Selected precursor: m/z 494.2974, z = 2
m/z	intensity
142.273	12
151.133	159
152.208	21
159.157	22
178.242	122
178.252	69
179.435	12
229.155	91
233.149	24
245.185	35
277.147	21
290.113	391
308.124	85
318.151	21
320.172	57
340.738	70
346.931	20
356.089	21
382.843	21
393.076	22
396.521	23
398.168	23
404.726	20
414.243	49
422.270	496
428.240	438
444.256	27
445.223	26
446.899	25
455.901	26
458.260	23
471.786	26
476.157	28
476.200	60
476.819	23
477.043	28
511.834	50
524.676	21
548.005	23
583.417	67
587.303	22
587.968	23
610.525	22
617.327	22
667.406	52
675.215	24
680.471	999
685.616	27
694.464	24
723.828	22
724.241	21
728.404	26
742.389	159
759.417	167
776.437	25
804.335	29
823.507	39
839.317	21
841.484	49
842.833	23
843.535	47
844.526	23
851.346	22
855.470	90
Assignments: y5+ 583.417, y6+ 680.471, y6++ 340.738, y7+ 843.535, y7++ 422.270, b3+ 308.124, b7+ 728.404, b8+ 841.484, b3-H2O+ 290.113
Likeliest peptide: GSYPPLLLK - 99%
Modified residues: none | Calculated monoisotopic mass: 986.5801 Da | Mass error: +0.2 ppm | Bond coverage: 5 of 8 | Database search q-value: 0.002 | Source protein: Serine/threonine-protein kinase haspin (HASPIN, Q8TF76) | Neutral mass: 986.580 Da | Order taken from the database: G1-S2, P5-L7

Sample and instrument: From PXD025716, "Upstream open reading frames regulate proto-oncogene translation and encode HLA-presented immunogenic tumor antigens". The material is from Homo sapiens. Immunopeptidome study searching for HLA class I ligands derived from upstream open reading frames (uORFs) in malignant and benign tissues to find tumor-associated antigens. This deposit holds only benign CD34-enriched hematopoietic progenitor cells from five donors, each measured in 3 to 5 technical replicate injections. Sample conditions: material: CD34-enriched hematopoietic progenitor cells from mobilized blood; clinical group: benign (no hematological malignancy); extract: HLA class I peptides (W6/32 immunoaffinity); method: nano-LC-MS/MS, Orbitrap Fusion Lumos, CID, positive. The workflow contained no protease digestion step. Which fragmentation method? CID.